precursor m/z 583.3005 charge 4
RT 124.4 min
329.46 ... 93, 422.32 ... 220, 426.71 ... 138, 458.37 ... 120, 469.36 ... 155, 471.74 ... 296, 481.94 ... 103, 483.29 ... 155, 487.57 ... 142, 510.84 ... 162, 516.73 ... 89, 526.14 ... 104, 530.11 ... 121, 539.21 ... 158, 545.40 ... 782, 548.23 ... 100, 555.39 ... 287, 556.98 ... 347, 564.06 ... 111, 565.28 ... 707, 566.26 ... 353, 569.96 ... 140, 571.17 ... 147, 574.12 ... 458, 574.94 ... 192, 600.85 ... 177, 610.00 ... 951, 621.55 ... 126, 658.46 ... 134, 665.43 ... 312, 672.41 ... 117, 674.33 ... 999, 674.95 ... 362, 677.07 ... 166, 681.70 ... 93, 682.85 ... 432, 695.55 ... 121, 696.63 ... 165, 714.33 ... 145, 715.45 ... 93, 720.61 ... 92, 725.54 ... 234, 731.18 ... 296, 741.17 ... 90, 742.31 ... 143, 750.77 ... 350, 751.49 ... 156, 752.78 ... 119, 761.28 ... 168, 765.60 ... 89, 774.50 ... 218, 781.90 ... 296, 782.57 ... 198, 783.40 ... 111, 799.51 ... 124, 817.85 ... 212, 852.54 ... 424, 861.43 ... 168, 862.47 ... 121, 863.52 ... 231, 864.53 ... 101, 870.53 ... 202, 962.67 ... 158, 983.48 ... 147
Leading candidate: [Carbamidomethyl]-NIHPTYSLEEFVNSLEKPR (low) or NIH[Carbamidomethyl]PTYSLEEFVNSLEKPR (very low)
The fragments leave the site open.
Peaks accounted for for the first candidate:
329.46 ... 93 "?", 422.32 ... 220 "b3+ or y7++", 426.71 ... 138 "?", 458.37 ... 120 "?", 469.36 ... 155 "?", 471.74 ... 296 "?", 481.94 ... 103 "?", 483.29 ... 155 "?", 487.57 ... 142 "?", 510.84 ... 162 "?", 516.73 ... 89 "?", 526.14 ... 104 "?", 530.11 ... 121 "?", 539.21 ... 158 "?", 545.40 ... 782 "y9++", 548.23 ... 100 "?", 555.39 ... 287 "?", 556.98 ... 347 "b9++", 564.06 ... 111 "?", 565.28 ... 707 "?", 566.26 ... 353 "?", 569.96 ... 140 "?", 571.17 ... 147 "?", 574.12 ... 458 "?", 574.94 ... 192 "?", 600.85 ... 177 "?", 610.00 ... 951 "y10++", 621.55 ... 126 "b10++", 658.46 ... 134 "?", 665.43 ... 312 "?", 672.41 ... 117 "?", 674.33 ... 999 "y11++", 674.95 ... 362 "?", 677.07 ... 166 "?", 681.70 ... 93 "?", 682.85 ... 432 "y17+++", 695.55 ... 121 "?", 696.63 ... 165 "?", 714.33 ... 145 "?", 715.45 ... 93 "?", 720.61 ... 92 "?", 725.54 ... 234 "?", 731.18 ... 296 "y12++", 741.17 ... 90 "?", 742.31 ... 143 "?", 750.77 ... 350 "?", 751.49 ... 156 "?", 752.78 ... 119 "?", 761.28 ... 168 "?", 765.60 ... 89 "?", 774.50 ... 218 "y13++", 781.90 ... 296 "?", 782.57 ... 198 "?", 783.40 ... 111 "?", 799.51 ... 124 "?", 817.85 ... 212 "?", 852.54 ... 424 "?", 861.43 ... 168 "?", 862.47 ... 121 "?", 863.52 ... 231 "?", 864.53 ... 101 "?", 870.53 ... 202 "b7+", 962.67 ... 158 "?", 983.48 ... 147 "b8+"

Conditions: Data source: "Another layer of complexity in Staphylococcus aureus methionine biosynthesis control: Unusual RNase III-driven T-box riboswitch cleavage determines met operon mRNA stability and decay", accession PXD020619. Sample source (organism): Staphylococcus aureus subsp. aureus str. Newman. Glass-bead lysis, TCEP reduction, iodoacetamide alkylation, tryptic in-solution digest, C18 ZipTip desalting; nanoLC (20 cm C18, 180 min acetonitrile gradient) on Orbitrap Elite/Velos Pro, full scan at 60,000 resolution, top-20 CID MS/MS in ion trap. Enzyme used for proteolysis: trypsin. Peptide fragmentation: CID. Expect fragment mass errors of up to 0.5 m/z.